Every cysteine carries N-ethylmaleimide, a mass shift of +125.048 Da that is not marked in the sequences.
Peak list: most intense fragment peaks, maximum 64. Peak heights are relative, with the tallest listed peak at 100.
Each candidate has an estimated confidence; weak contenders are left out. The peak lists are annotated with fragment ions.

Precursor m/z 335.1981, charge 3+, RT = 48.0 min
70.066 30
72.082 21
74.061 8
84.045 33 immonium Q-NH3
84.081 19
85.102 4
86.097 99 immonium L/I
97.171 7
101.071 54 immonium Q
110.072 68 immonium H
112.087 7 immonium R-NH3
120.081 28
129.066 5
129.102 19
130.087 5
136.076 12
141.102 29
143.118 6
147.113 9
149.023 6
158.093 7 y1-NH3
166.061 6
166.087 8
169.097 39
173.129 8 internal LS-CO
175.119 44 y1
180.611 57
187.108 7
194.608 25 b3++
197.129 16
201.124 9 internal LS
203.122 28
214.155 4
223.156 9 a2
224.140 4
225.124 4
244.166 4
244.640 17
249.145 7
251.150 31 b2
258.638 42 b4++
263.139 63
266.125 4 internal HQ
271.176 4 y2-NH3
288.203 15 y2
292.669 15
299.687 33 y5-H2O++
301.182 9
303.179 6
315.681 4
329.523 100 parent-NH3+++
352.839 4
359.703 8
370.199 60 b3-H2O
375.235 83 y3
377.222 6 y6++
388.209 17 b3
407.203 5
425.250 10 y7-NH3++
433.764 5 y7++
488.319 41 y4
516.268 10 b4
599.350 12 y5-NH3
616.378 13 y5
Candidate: HLHQLSLR, probability 99%
Explained intensity: 62%
Backbone bonds with an ion: 7 of 7
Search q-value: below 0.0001
Protein's organism: Drosophila melanogaster
Neutral mass: 1002.572 Da
Order not shown by the fragments: none

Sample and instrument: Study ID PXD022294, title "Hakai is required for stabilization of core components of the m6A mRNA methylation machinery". The sample derives from Drosophila melanogaster. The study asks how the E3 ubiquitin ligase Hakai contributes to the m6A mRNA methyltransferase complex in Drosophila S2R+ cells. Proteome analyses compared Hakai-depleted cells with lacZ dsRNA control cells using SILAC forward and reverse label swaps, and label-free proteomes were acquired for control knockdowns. Sample details: strain: S2R+; material: cells; genotype: control knockdown (lacZ dsRNA). For digestion, trypsin was used. Measured on Q Exactive Plus (HCD).